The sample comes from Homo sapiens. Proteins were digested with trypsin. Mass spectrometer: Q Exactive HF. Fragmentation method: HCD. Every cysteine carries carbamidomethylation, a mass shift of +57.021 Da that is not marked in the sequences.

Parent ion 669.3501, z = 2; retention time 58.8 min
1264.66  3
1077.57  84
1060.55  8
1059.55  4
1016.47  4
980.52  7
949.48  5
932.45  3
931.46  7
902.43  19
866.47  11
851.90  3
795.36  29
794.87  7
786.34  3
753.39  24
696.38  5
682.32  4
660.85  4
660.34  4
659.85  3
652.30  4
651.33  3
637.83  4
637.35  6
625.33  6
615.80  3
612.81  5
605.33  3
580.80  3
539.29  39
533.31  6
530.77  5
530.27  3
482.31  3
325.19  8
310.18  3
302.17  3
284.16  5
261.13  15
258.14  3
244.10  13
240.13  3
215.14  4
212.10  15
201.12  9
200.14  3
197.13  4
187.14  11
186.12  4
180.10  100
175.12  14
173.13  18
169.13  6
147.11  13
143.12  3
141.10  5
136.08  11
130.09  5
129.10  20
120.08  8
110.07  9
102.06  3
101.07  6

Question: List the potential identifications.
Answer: LM[Oxidation]PNIGYGSNKK
P(correct): 99%

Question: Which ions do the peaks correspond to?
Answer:
m/z 129.10: y1-H2O+
m/z 130.09: y1-NH3+
m/z 136.08: imm(Y)
m/z 147.11: y1+
m/z 197.13: b2-CH4SO+
m/z 261.13: b2+
m/z 325.19: internal PNI
m/z 530.77: y10-NH3++
m/z 533.31: y5+
m/z 539.29: y10++
m/z 612.81: y11++
m/z 637.35: precursor-CH4SO++
m/z 696.38: y6+
m/z 753.39: y7+
m/z 866.47: y8+
m/z 980.52: y9+
m/z 1060.55: y10-NH3+
m/z 1077.57: y10+

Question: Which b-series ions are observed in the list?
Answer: b2.

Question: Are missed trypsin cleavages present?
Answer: The count is 1, after K11.

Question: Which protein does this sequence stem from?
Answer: Large ribosomal subunit protein eL32 (RPL32, P62910), residues 54 to 65.

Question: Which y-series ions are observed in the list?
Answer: y1, y5, y6, y7, y8, y9, y10 and y11.